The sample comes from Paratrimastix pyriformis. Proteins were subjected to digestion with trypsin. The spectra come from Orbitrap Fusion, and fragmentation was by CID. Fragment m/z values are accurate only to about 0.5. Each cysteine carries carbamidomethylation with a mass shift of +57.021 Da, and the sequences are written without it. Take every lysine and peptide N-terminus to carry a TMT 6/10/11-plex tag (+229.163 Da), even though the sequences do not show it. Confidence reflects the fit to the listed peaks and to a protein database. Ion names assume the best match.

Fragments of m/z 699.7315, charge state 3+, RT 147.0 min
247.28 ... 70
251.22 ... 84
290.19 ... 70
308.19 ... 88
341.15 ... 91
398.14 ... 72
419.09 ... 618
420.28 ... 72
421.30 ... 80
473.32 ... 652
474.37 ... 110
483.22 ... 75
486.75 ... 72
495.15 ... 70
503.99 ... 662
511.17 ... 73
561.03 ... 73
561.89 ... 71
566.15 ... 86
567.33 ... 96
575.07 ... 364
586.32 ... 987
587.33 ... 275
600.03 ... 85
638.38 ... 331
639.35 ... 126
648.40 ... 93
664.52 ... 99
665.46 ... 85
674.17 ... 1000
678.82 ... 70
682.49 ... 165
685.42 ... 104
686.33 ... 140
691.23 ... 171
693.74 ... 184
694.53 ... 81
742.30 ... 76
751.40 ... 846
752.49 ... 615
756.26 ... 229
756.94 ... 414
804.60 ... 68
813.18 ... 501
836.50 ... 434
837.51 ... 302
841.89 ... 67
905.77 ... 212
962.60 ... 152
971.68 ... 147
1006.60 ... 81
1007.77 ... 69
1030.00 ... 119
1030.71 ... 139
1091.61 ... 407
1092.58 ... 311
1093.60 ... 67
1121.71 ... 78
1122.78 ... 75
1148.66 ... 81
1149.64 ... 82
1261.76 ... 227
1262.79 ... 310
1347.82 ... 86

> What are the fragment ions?
y4 473.32, y5 +L 586.32, y7 +HL 836.50, y9 +GL 1006.60, y9++ 503.99, y10 +D 1121.71, y12++ +PQ 674.17, y14+++ +AL 511.17, b1 +W(kyn) 420.28, b2 +F 567.33, b3 +A 638.38, b4 +L 751.40, b7 +PQD 1091.61, b8 +G 1148.66, b8++ 575.07, b9 +L 1261.76, b11++ +HL 756.26, b12++ +L 813.18, b14++ +GQ 905.77, y6-NH3 682.49, prec-H2O+++ 693.74, y4 M+1 474.37, y5 M+1 587.33, b3 M+1 639.35, y7 M+1 837.51, b7 M+1 1092.58

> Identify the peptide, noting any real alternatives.
- W(kyn)FALPQDGLHLLGQLR - 0.90

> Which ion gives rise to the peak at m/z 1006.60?
m/z 1006.60 is assigned as y9, that is, the last 9 residues (GLHLLGQLR), charge 1+.

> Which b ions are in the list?
b1, b2, b3, b4, b7, b8, b9, b11, b12 and b14.